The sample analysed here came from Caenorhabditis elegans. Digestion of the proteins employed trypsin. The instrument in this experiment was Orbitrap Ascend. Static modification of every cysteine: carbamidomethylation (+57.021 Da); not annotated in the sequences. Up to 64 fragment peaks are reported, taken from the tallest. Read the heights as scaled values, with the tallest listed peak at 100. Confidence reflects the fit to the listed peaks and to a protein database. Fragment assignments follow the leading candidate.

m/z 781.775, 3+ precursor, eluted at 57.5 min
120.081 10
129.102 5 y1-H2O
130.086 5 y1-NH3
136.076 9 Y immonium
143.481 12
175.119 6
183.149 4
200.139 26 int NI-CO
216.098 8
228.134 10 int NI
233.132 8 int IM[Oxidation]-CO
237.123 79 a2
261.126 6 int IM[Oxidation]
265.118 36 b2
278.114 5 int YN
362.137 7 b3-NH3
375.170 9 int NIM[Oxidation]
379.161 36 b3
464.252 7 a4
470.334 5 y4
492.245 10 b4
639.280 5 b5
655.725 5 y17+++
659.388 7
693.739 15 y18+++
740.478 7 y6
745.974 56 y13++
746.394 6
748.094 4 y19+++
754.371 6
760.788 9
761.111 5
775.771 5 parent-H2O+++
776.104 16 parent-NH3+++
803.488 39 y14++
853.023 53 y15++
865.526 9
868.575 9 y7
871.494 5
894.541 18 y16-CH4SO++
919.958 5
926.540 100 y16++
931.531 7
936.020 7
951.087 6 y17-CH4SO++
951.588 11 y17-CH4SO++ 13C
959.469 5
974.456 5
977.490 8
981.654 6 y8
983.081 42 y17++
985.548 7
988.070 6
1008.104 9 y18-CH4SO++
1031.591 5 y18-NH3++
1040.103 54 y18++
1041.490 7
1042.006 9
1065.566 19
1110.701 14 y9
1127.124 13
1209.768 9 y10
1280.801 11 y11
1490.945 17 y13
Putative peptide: TYNIM[Oxidation]VDPIAVEIKNRPILK
ID confidence: 99%
Other contenders: nothing close
Mods: oxidation on M5
Formula: C106H179N27O30S
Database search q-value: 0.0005
Species: Caenorhabditis elegans
Neutral mass: 2342.303 Da
Residues whose order the peaks leave open: P8-I9, N15-R16, P17-K20